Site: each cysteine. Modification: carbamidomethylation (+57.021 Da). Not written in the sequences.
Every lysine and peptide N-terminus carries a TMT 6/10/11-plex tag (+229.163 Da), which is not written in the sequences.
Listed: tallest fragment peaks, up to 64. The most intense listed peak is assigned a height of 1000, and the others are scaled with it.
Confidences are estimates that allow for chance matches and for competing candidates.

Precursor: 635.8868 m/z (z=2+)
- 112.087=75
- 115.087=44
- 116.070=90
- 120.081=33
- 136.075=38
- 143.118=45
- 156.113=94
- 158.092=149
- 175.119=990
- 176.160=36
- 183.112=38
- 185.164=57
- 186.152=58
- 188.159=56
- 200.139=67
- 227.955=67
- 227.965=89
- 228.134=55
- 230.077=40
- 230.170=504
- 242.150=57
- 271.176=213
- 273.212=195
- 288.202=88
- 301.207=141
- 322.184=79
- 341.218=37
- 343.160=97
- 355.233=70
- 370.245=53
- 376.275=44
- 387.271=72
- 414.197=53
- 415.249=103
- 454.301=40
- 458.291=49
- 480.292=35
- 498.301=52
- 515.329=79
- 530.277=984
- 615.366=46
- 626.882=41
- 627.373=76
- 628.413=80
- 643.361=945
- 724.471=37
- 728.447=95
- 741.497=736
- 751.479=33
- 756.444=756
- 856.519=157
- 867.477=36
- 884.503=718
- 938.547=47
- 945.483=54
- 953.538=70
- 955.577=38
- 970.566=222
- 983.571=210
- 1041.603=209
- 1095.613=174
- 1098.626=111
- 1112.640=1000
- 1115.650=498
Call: ANDLIQVLR (very strong, 99%)
Elemental formula: C53[13C]4H100N15[15N]O16
Theoretical neutral mass: 1269.7608 Da
Precursor mass error: -1.4 ppm
Intensity explained: 73%
Cleavages seen: 8 of 8
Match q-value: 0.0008
Taxon: Drosophila melanogaster
Stretches of unproven order: none
Peak identities: 112.087 (imm. R-NH3); 158.092 (y1-NH3); 175.119 (y1); 200.139 (int(QV-CO)); 228.134 (int(QV)); 230.077 (int(ND)); 230.170 (whole tag); 242.150 (int(IQ)); 271.176 (y2-NH3); 273.212 (a1); 288.202 (y2); 301.207 (b1); 341.218 (int(IQV)); 343.160 (int(NDL)); 355.233 (int(LIQ)); 370.245 (y3-NH3); 387.271 (y3); 415.249 (b2); 454.301 (int(LIQV)); 498.301 (y4-NH3); 515.329 (y4); 530.277 (b3); 615.366 (a4); 626.882 (precursor-H2O++); 627.373 (precursor-NH3++); 628.413 (y5); 643.361 (b4); 724.471 (y6-NH3); 728.447 (a5); 741.497 (y6); 756.444 (b5); 856.519 (y7); 867.477 (b6-NH3); 884.503 (b6); 953.538 (y8-NH3); 955.577 (a7); 970.566 (y8); 983.571 (b7)

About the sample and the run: Sample species: Drosophila melanogaster. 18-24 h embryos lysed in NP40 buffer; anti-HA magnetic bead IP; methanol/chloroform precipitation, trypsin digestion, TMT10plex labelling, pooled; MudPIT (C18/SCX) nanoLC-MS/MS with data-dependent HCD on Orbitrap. Sample details: material: embryos; time: 18-24 h after egg laying; extract: anti-HA immunoprecipitation; mixed conditions: BRWD3-HA IP and Oregon-R control IP, 3 replicates each. Cleavage enzyme: trypsin. Instrument: Orbitrap Fusion; fragmentation: HCD.